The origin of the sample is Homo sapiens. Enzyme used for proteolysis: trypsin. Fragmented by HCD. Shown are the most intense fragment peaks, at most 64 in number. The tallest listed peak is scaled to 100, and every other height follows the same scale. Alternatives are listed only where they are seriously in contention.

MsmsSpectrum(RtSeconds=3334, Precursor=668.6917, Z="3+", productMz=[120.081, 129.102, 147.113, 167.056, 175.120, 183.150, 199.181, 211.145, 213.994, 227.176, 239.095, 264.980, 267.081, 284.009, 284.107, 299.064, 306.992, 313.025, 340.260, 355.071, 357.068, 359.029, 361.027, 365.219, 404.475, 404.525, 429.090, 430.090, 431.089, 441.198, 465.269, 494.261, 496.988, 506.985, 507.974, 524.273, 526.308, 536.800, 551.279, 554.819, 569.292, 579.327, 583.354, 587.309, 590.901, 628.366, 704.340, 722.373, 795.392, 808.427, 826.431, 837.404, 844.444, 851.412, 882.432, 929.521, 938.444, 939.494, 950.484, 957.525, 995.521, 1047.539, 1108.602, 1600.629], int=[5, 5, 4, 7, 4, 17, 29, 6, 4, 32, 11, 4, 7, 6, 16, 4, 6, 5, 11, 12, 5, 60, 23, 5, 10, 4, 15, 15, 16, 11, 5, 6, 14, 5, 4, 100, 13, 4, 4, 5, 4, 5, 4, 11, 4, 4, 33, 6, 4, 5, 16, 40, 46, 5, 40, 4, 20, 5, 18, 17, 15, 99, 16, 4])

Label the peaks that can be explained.
147.11 y1 +K
365.22 y3 +FA
494.26 y4 +E
722.37 y6 +DI
837.40 y7 +D
950.48 y8 +L
1047.54 y9 +P
524.27 y9²⁺
587.31 b5
844.44 b8 +ISG
957.53 b9 +I
129.10 y1-H2O
569.29 b5-H2O
826.43 b8-H2O
183.15 int IP-CO
211.15 int IP
441.20 int PLDD
120.08 Imm-F

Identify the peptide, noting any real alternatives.
- EKLSEISGIPLDDIEFAK (confident)

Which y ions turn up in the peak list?
y1, y3, y4, y6, y7, y8 and y9.

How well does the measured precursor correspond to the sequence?
Theoretical m/z = 668.6894, thus error = +3.5 ppm.

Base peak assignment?
The signal at m/z 524.273 is annotated y9²⁺: the last 9 residues (PLDDIEFAK), charge 2+.